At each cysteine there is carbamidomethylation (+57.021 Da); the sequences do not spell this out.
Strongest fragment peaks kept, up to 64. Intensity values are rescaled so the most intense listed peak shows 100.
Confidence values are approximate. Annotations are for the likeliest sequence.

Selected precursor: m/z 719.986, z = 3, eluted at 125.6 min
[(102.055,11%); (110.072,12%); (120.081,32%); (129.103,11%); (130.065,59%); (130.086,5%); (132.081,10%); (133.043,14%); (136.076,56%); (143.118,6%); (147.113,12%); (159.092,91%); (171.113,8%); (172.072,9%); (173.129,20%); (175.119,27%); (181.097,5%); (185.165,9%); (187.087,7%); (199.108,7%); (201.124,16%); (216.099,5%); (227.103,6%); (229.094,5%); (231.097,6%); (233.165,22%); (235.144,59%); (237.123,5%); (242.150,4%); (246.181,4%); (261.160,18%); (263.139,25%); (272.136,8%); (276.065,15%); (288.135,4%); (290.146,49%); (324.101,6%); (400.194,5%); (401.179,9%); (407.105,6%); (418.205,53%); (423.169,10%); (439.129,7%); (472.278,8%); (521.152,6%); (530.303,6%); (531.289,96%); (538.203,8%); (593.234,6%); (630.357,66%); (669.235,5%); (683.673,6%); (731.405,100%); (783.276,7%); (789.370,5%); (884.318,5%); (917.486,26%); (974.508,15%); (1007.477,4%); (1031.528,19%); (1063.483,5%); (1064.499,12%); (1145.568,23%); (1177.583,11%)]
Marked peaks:
  175.119 y1
  290.146 y2
  418.205 y3
  531.289 y4
  630.357 y5
  731.405 y6
  917.486 y7
  974.508 y8
  1031.528 y9
  1145.568 y10
  263.139 b2
  423.169 b3
  538.203 b4
  669.235 b5
  783.276 b6
  884.318 b7
  272.136 y2-H2O
  400.194 y3-H2O
  401.179 y3-NH3
  235.144 a2
  172.072 NG internal
  173.129 TV-CO internal
  201.124 TV internal
  216.099 NT internal
  229.094 NGG internal
  231.097 TE internal
  242.150 IQ internal
  276.065 CD internal
  288.135 WT internal
  324.101 YC internal
  407.105 CDM internal
  439.129 YCD internal
  521.152 CDMN internal
  102.055 E immonium
  133.043 C(cam) immonium
  136.076 Y immonium
  159.092 W immonium
Candidates, best first:
#1 VYCDMNTENGGWTVIQN[Deamidated]R (confidence 95%)
#2 VYCDMNTENGGWTVIQ[Deamidated]NR (confidence 5%)
The site of the modification is ambiguous.
Theoretical neutral mass: 2156.9255 Da
Bonds covered: 16 of 17
Source protein: Fibrinogen beta chain (FGB, P02675)
Location: 268-285
Organism: Homo sapiens
Precursor neutral mass: 2156.936 Da
Residues the ladder does not order: V1-Y2

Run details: Sampled organism(s): Homo sapiens. Sample conditions: material: formalin-fixed paraffin-embedded tumor tissue; clinical group: diffuse large B-cell lymphoma; mixed: patient tumor and super-SILAC cell line standard; extract: tryptic peptides, strong anion exchange fractionation. Proteins were proteolysed with trypsin. The technique used to fragment the peptides was HCD.